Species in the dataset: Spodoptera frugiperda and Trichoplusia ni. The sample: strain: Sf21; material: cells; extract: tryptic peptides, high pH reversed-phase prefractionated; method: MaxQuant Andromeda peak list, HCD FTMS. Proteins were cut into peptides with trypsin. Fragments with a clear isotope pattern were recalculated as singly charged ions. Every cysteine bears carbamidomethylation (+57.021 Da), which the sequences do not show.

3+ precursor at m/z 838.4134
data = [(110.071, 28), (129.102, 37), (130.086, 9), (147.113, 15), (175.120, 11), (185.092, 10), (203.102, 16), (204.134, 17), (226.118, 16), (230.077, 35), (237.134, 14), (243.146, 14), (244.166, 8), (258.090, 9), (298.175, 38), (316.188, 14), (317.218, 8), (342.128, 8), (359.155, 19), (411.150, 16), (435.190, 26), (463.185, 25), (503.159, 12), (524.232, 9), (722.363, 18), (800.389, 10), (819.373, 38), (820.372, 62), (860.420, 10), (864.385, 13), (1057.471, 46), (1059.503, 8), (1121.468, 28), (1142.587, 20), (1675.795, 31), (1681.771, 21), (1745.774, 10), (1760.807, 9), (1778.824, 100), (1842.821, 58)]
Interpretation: TTILNKPPGVSFHPCPTTNEM[+15.9949]R
Probability correct: 90%
PTMs: oxidation on M21
Chemical formula: C108H173N31O34S2
Monoisotopic mass: 2512.2203 Da
Precursor mass error: -0.8 ppm
Share of listed intensity explained: 45%
Bond coverage: 7 of 21
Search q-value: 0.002
Protein match: SFRICE_027821 (SFRICE_027821, A0A2H1W3U0)
Protein's organism: Spodoptera frugiperda
Observed mass: 2512.218 Da
Stretches of unproven order: L4-K6, P8-H13, P14-C15, P16-M21
Peak identities: immonium H (110.07); y(1) (175.12); b(2)-H2O (185.09); b(2) (203.10); b(3)-H2O (298.18); b(3) (316.19); y(7)-CH4SO (800.39); y(7) (864.39); y(9)-CH4SO (1057.47); y(9) (1121.47); y(15)-CH4SO (1681.77); y(15) (1745.77); y(16)-CH4SO (1778.82); y(16) (1842.82)